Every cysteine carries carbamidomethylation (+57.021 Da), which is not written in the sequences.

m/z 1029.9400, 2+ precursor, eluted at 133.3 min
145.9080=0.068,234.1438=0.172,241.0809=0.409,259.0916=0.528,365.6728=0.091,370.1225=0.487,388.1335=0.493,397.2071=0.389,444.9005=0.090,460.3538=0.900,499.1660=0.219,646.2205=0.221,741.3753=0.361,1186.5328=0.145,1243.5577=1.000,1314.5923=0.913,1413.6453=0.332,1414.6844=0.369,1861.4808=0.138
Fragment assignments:
| m/z | ion |
|---|---|
| 234.1438 | y2 |
| 397.2071 | y3 |
| 741.3753 | y7 |
| 1186.5328 | y11 |
| 1243.5577 | y12 |
| 1314.5923 | y13 |
| 259.0916 | b2 |
| 388.1335 | b3 |
| 646.2205 | b5 |
| 241.0809 | b2-H2O |
| 370.1225 | b3-H2O |
| 499.1660 | b4-H2O |
Suggested sequence: EEEEEVAGGDCIGSTVYSK [confident, 99%]
Modifications: only the fixed ones
Mass error: -3.9 ppm
Share of listed intensity explained: 73%
Bonds covered: 9 of 18
Residues the ladder does not order: G9-I12, G13-V16, S18-K19

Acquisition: Organism: Homo sapiens. The sample: strain: U2OS; material: whole cell lysate; method: SILAC (light vs heavy arginine), Q Exactive Top10 DDA. The peptides come from proteins digested with trypsin. MS/MS fragmentation: HCD.